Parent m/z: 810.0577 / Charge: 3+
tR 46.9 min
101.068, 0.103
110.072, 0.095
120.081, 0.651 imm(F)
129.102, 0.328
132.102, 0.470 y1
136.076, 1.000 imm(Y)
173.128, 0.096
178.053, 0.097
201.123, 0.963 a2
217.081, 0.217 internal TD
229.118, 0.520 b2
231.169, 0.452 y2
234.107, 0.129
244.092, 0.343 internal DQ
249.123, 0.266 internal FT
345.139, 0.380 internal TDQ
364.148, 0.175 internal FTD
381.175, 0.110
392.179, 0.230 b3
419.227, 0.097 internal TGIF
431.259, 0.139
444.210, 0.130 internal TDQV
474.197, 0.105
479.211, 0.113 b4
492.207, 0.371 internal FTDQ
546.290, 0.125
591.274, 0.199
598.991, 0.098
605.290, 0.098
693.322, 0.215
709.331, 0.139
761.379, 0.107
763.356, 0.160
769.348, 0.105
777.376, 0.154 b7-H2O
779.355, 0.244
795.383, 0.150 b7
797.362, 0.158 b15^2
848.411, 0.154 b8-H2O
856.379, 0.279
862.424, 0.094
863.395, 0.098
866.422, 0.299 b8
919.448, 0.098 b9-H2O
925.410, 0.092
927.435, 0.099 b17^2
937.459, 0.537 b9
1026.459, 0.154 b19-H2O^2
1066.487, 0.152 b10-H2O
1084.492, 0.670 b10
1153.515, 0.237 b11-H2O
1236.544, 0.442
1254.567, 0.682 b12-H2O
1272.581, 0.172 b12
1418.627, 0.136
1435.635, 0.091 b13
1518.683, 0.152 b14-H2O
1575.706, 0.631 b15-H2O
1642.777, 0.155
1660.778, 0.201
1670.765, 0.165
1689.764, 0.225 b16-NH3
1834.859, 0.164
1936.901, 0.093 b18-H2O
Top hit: DLYSKSTAAM(ox)STYTGIFTDQVL
Probability: 0.99
Other contenders: nothing close
Mods: oxidation on M10
Molecular formula: C107H166N24O38S
Calculated monoisotopic mass: 2427.1516 Da
Precursor mass error: -0.1 ppm
Bonds covered: 13 of 21
Protein's organism: Homo sapiens
Precursor neutral mass: 2427.151 Da
Order not shown by the fragments: D1-L2, K5-T7, S11-T12, T14-G15, I16-F17, T18-Q20

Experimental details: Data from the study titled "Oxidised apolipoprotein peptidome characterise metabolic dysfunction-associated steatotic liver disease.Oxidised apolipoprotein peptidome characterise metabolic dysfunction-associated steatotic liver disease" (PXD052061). Sampled organism(s): Homo sapiens. Sample conditions: material: serum. Prep note: protease digestion skipped. Data were collected on Q Exactive.